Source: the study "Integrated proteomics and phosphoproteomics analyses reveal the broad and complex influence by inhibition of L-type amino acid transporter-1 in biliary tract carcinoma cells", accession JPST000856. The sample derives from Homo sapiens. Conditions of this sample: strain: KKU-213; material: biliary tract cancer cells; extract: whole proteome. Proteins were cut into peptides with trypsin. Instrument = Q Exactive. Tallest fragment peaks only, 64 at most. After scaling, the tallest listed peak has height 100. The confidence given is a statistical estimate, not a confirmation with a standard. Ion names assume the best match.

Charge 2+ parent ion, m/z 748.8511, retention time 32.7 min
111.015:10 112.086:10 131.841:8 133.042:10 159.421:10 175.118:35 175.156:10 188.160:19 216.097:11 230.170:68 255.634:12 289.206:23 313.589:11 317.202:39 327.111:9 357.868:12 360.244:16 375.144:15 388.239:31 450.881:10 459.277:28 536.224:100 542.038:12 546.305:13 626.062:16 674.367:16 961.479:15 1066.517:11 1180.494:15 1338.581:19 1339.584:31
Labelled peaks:
* 112.086 = immonium R-NH3
* 133.042 = immonium C(cam)
* 175.118 = y1
* 216.097 = internal SQ
* 230.170 = whole tag
* 289.206 = a1
* 317.202 = b1
* 360.244 = a2
* 375.144 = y3-NH3
* 388.239 = b2
* 459.277 = b3
* 536.224 = y5
* 546.305 = b4
* 674.367 = b5
* 961.479 = b8
* 1180.494 = y12
Proposed sequence: [TMT6plex]-SAASQTADGSGC[Carbamidomethyl]R 99%
Modifications: a TMT 6/10/11-plex tag on the N-terminus and carbamidomethylation on C12
Intensity explained: 69%
Bonds covered: 7 of 12
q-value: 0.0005
From protein: Rap guanine nucleotide exchange factor 1 (RAPGEF1, Q13905)
Measured neutral mass: 1495.688 Da
Order not fixed by the main ion series: T6-D8, G9-C12